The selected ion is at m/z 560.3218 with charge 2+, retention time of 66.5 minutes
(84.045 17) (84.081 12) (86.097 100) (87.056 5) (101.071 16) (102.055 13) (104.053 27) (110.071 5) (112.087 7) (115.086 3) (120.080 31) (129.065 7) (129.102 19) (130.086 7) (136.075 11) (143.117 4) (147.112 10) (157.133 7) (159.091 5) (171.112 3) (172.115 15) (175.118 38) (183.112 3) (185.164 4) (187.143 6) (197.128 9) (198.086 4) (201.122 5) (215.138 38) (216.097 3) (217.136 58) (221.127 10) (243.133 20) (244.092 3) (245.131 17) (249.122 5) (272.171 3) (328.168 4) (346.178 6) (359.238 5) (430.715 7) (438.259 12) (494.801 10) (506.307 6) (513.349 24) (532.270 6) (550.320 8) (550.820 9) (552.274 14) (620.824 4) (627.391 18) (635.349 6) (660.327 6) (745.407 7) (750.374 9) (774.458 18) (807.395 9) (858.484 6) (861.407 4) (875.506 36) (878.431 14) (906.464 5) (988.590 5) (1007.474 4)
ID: MLTFNPIKR, probability 99%
Modifications: none
Monoisotopic mass: 1118.6270 Da
Explained intensity: 62%
Taxon: Sparus aurata
Peak identities: 84.081 Imm-K-17, 86.097 Imm-L/I, 87.056 Imm-N, 104.053 Imm-M, 112.087 Imm-R-17, 120.080 Imm-F, 175.118 y(1), 187.143 internal-LT-28, 197.128 internal-LT-18, 215.138 internal-LT, 217.136 a(2), 221.127 internal-TF-28, 245.131 b(2), 249.122 internal-TF, 328.168 b(3)-18, 346.178 b(3), 438.259 y(7)(2+), 494.801 y(8)(2+), 513.349 y(4), 627.391 y(5), 774.458 y(6), 858.484 y(7)-17, 875.506 y(7), 988.590 y(8)
Looks chimeric with: LEQDEFALR (2+, m/z 560.78): 243.133 b(2), 359.238 y(3), 506.307 y(4), 635.349 y(5), 750.374 y(6), 878.431 y(7), 1007.474 y(8)

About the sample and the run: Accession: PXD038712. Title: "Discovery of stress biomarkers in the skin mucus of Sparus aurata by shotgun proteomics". Sample from Sparus aurata. Sample details: material: skin mucus; treatment: hypoxia. Enzyme: trypsin. These spectra were measured on Q Exactive.